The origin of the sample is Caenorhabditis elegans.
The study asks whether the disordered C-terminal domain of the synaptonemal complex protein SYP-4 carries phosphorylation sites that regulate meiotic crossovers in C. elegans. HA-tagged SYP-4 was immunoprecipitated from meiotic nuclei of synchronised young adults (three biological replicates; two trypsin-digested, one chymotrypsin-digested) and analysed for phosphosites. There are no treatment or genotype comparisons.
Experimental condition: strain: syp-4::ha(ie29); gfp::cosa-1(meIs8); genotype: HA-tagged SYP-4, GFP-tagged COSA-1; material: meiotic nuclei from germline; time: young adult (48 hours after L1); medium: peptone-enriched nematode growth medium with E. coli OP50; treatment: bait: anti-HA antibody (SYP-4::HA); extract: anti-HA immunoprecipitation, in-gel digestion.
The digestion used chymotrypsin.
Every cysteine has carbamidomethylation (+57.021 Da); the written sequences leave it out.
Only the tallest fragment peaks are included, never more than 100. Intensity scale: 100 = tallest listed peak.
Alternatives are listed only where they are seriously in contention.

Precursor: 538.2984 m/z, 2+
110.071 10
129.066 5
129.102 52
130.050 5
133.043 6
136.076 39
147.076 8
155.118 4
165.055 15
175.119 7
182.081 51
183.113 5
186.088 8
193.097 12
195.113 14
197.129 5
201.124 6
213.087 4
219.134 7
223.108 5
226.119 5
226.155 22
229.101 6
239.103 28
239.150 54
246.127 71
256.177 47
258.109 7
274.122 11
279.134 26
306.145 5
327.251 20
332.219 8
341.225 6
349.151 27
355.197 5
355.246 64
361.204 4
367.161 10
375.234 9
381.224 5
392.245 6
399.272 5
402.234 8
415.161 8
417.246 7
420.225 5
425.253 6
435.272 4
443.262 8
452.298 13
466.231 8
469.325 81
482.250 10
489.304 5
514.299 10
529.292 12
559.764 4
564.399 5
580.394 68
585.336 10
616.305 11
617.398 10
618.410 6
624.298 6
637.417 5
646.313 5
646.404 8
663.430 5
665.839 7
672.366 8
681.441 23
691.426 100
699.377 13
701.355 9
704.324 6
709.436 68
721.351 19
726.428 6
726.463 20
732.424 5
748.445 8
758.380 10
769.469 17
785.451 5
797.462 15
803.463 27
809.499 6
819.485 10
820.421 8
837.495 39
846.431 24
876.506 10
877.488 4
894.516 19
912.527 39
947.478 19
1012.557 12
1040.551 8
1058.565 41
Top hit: VRVPKEQGY
Confidence in the match: 99%
Also possible: none found
Modifications: none | Chemical formula: C48H78N14O14 | Calculated mass: 1074.5822 Da | Explained intensity: 49% | Observed mass: 1074.582 Da | Order taken from the database: V1-R2
Labelled peaks:
- b6-H2O, 691.426
- b6, 709.436
- b5, 580.394
- b3, 355.246
- b2-NH3, 239.150
- y1, 182.081
- b2, 256.177
- b7, 837.495
- immonium Y, 136.076
- y2, 239.103
- y3-H2O, 349.151
- a6, 681.441
- internal PK, 226.155
- a3, 327.251
- y6, 721.351
- b8, 894.516
- b4, 452.298
- precursor-H2O 2+, 529.292
- b7-H2O, 819.485
- b8-H2O, 876.506
- y3, 367.161
- internal QG, 186.088
- y7, 820.421
- internal EQ, 258.109
- y5, 624.298
- a7, 809.499
- y6-NH3, 704.324
- internal PKE, 355.197
- internal VP, 197.129
- b4-NH3, 435.272
- b8-NH3, 877.488